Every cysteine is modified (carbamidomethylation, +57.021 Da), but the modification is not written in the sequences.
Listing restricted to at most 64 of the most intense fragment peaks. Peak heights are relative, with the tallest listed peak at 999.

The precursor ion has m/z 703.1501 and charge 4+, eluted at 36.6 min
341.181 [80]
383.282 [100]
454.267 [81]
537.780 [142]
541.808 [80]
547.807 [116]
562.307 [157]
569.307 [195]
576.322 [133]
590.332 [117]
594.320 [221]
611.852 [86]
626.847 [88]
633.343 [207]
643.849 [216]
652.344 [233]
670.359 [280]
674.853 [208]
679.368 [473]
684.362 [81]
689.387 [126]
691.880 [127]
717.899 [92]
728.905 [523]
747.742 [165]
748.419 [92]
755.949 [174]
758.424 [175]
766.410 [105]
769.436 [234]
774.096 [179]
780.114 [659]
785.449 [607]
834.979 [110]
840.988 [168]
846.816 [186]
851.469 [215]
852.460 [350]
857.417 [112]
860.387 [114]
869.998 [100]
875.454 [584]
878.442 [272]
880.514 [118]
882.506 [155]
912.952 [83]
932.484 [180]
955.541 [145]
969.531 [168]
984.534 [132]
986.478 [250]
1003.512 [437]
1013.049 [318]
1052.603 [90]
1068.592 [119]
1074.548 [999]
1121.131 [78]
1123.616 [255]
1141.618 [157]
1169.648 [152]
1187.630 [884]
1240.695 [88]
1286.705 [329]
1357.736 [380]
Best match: ATVSLPKGTGQTVIVAVLAQGEKVDEAK (probable, 90%)
Modified residues: none | Chemical formula: C123H213N33O41 | Calculated monoisotopic mass: 2808.5597 Da | Mass error: +4.1 ppm | Explained intensity: 64% | Bond coverage: 13 of 27 | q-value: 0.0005 | Stretches of unproven order: A1-V3, S4-L5, K7-T12, G21-E22, K23-K28
Peak assignments: {"b4-H2O": 341.181, "b5-H2O": 454.267, "y10++": 537.780, "b12-H2O++": 562.307, "int(PKGTGQ)": 569.307, "y11++": 594.320, "b13-H2O++": 611.852, "y12++": 643.849, "y13-H2O++": 670.359, "y13++": 679.368, "y6": 689.387, "y14++": 728.905, "y22+++": 747.742, "y23+++": 780.114, "y15++": 785.449, "y16++": 834.979, "y25+++": 846.816, "y8": 875.454, "y19-NH3++": 969.531, "y9-NH3": 986.478, "y9": 1003.512, "b22-NH3++": 1052.603, "y10": 1074.548, "y22++": 1121.131, "b12-H2O": 1123.616, "b12": 1141.618, "y23++": 1169.648, "y11": 1187.630, "b13": 1240.695, "y12": 1286.705, "y13": 1357.736}

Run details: Taxon: Arabidopsis thaliana. Experimental condition: material: rosette leaf, StrepTactin affinity eluate. Enzymatic digestion was performed using trypsin. Run on Q Exactive.